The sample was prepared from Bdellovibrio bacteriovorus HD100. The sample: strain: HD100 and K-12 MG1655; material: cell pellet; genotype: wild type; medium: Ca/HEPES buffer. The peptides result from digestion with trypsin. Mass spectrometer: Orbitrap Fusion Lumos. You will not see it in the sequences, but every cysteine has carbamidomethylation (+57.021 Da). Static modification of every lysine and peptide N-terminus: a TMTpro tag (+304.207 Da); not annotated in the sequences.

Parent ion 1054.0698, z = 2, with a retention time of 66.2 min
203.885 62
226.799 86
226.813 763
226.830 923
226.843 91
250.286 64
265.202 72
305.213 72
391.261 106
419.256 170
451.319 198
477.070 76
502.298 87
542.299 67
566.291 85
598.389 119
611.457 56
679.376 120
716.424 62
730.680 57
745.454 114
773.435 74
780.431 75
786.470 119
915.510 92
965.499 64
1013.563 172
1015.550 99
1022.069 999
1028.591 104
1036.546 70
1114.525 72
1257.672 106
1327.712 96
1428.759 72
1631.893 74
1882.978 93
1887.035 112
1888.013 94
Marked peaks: 451.319 = y(1); 598.389 = y(2); 786.470 = y(4); 915.510 = y(5); 1028.591 = y(6); 1327.712 = y(9); 1428.759 = y(10); 419.256 = b(1); 566.291 = b(2); 679.376 = b(3); 780.431 = b(4); 965.499 = b(6); 716.424 = b(4)-CH4SO; 1015.550 = b(7)-CH4SO; 1257.672 = b(9)-CH4SO; 391.261 = a(1); 1022.069 = p-CH4SO 2+; 305.213 = whole tag
Best candidate: NM(+15.99)LTGQNLESTFK (99%)
Molecular formula: C79[13C]14H153N19[15N]4O29S | Calculated monoisotopic mass: 2106.1276 Da | Error: -1.2 ppm | Share of listed intensity explained: 46% | Cleavages seen: 10 of 12 | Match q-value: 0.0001 | Protein: Elongation factor P (efp, Q6MKB4) | Organism: Bdellovibrio bacteriovorus | Observed mass: 2106.125 Da